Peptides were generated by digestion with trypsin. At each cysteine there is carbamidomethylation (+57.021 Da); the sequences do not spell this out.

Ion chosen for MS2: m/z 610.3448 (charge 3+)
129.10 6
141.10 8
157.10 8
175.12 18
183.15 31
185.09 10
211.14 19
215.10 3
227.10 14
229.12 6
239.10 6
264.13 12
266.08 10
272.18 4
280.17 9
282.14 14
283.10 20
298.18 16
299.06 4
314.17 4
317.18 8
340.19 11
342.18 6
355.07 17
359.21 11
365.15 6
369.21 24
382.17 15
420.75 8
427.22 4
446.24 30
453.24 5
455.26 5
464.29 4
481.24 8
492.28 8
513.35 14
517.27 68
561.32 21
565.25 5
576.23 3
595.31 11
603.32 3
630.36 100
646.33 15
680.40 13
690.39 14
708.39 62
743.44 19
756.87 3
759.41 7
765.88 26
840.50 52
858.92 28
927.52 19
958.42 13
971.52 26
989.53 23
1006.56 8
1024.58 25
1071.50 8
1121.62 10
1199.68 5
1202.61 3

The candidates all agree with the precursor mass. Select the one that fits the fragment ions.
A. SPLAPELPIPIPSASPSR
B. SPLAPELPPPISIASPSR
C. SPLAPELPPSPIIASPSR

SPLAPELPPSPIIASPSR, choice C. Compare the matched b and y ions: 12 for A, 15 for B and 19 for C.

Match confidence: 98%
Fragment assignments: a2 at 157.10, y1 at 175.12, int. PL-28 at 183.15, b2 at 185.09, int. PL at 211.14, int. PE at 227.10, int. PPS-18 at 264.13, b3-18 at 280.17, int. PPS at 282.14, b3 at 298.18, int. PEL at 340.19, y3-17 at 342.18, y3 at 359.21, b4 at 369.21, y8^2+ at 420.75, y4 at 446.24, y9-18^2+ at 455.26, int. PPSPI at 492.28, y5 at 517.27, y11^2+ at 561.32, b6 at 595.31, y6 at 630.36, a7 at 680.40, b7-18 at 690.39, b7 at 708.39, y7 at 743.44, y8 at 840.50, y9 at 927.52, b10-18 at 971.52, b10 at 989.53, y10-18 at 1006.56, y10 at 1024.58, y11 at 1121.62, b12 at 1199.68
Apparently also in the isolation window: IWEDREELLGLWDR (3+, m/z 610.64): y5 at 646.33, y6 at 759.41, b7 at 958.42, b8 at 1071.50